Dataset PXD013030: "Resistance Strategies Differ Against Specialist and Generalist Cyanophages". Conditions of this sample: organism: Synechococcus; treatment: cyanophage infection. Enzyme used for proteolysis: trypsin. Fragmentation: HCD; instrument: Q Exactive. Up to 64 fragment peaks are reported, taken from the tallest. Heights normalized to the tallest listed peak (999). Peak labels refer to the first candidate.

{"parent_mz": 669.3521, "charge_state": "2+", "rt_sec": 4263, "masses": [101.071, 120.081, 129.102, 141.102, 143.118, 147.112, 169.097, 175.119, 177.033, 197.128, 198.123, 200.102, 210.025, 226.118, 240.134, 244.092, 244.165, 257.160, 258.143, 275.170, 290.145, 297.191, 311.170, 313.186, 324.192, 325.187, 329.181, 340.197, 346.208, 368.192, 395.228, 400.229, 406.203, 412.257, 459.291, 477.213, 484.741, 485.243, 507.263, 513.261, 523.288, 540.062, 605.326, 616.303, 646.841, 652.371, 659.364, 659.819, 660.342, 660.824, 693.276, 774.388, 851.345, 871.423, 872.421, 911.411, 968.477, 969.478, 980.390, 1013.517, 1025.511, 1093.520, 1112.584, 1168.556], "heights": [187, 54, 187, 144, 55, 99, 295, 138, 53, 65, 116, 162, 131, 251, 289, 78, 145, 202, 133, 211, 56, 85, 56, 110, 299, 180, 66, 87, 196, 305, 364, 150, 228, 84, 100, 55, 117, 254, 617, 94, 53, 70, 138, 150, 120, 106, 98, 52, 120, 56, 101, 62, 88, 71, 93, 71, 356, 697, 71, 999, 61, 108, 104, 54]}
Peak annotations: y10 1013.517, y10 2+ 507.263, internal-PAA 240.134, b2 226.118, a1 101.071, b3 325.187, y4 400.229, y1 175.119, y12 2+ 605.326, p-H2O 2+ 660.342, a2 198.123, y11 1112.584, y6 659.364, a3 297.191, y7 774.388
Best candidate: [Carbamidomethyl]-APVPAADMKPGAR - likely
Observed mass: 1336.690 Da